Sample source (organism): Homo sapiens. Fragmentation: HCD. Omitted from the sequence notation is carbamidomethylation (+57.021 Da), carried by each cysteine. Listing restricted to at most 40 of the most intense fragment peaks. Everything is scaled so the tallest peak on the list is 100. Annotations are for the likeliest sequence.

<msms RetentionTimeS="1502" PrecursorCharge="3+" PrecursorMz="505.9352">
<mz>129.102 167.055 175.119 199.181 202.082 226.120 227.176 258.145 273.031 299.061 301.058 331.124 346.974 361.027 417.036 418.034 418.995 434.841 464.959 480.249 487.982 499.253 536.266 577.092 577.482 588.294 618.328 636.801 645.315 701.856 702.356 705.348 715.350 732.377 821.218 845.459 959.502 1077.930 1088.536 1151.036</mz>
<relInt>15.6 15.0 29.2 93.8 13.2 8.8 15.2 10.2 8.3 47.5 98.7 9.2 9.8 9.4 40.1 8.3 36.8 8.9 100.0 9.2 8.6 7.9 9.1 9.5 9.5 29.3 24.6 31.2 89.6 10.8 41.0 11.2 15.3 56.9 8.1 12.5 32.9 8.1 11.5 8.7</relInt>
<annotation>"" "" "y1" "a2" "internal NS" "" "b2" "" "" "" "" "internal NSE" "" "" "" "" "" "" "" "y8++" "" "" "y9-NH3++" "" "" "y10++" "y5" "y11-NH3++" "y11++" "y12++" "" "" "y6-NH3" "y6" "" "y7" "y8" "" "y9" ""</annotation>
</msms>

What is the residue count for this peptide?
13 residues.

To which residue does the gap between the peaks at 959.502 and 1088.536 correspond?
For a gap of 129.034, the match is glutamate (E), with residue mass 129.043.

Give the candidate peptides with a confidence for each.
LLNSENLNNNSKR 99%

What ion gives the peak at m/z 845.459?
The peak at m/z 845.459 is the ion y7, which here means the last 7 residues (LNNNSKR), charge 1+.